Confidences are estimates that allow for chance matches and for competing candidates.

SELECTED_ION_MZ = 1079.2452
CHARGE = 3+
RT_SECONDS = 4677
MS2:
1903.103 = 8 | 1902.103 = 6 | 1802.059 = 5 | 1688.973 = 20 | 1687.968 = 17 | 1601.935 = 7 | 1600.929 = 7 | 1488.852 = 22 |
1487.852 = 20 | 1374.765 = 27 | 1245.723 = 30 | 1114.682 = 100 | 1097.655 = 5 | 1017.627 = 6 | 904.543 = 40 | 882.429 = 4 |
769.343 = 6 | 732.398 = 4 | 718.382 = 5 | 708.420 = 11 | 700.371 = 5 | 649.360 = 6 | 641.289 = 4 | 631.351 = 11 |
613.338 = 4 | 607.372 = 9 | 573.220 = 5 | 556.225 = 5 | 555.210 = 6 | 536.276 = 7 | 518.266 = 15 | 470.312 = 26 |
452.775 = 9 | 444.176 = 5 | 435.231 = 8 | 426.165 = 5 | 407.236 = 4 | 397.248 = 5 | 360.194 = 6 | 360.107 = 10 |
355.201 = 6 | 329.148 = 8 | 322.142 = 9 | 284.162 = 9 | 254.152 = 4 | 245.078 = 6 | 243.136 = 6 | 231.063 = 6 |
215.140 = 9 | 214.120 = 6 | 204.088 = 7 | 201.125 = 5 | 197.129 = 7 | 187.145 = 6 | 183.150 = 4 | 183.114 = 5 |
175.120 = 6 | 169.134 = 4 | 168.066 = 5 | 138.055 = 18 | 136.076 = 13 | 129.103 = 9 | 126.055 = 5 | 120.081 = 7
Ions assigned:
* 175.120 = y1+
* 470.312 = y4+
* 607.372 = y5+
* 708.420 = y6+
* 904.543 = y8+
* 452.775 = y8++
* 1017.627 = y9+
* 1114.682 = y10+
* 1245.723 = y11+
* 1374.765 = y12+
* 1487.852 = y13+
* 1600.929 = y14+
* 1687.968 = y15+
* 1902.103 = y17+
* 214.120 = b3+
* 329.148 = b4+
* 444.176 = b5+
* 573.220 = b6+
* 1097.655 = y10-NH3+
* 426.165 = b5-H2O+
* 555.210 = b6-H2O+
* 769.343 = b8-H2O+
* 882.429 = b9-H2O+
* 169.134 = int. PV-CO
* 183.114 = int. LS-H2O
* 187.145 = int. LT-CO
* 197.129 = int. PV
* 201.125 = int. LS
* 215.140 = int. LT
* 231.063 = int. DD
* 243.136 = int. EL
* 245.078 = int. DE
* 322.142 = int. SAY
* 360.107 = int. DDE
* 136.076 = Y immonium
* 1488.852 = y13+ isotope
* 1601.935 = y14+ isotope
* 1688.973 = y15+ isotope
* 1903.103 = y17+ isotope
Likeliest peptide: GGVDDELTLSAYITISLLEMPLPVTHPVVR
Estimated probability: 0.99
Lower-ranked matches: none close
Chemical formula: C146H239N35O45S
Calculated monoisotopic mass: 3234.7210 Da
Matched intensity: 75%
Backbone bonds with an ion: 17 of 29
From protein: Pregnancy zone protein-like isoform X1 (LOC113922136, A0A6J2D000)
Location: 1095-1124
Organism: Zalophus californianus
Observed mass: 3234.714 Da

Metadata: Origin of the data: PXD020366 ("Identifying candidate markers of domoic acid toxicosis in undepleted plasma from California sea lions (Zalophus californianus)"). The biological material was derived from Zalophus californianus. Sample conditions: material: plasma, undepleted. The proteins had been digested by trypsin. Data acquired on Orbitrap Fusion Lumos.